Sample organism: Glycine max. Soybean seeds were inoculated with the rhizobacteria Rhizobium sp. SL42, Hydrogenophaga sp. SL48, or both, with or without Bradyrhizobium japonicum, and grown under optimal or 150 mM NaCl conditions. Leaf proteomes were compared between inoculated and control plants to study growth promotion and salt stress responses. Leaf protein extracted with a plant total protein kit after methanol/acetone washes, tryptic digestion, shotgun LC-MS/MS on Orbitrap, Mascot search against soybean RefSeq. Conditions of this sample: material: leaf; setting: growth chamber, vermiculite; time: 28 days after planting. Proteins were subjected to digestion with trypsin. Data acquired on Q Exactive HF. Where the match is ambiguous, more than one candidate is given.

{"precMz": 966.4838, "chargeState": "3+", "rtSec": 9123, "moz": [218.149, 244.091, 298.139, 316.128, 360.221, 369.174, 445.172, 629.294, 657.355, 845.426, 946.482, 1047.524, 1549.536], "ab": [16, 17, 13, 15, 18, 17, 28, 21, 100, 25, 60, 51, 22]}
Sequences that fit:
1. AIWEELQTVVHAVDQMTTSTPAEAAAK (prob. 0.90)
Modified residues: none; Mass error: +0.7 ppm; Backbone bonds with an ion: 7 of 26; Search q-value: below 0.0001; Residues the ladder does not order: A1-E5, L6-M16, S19-T20, P21-E23, A26-K27
Fragment assignments: y2 (218.149), internal-DQ (244.091), internal-PAE (298.139), internal-WE (316.128), y4 (360.221), internal-PAEA (369.174), internal-WEE (445.172), b5 (629.294), y7 (657.355), y9 (845.426), y10 (946.482), y11 (1047.524)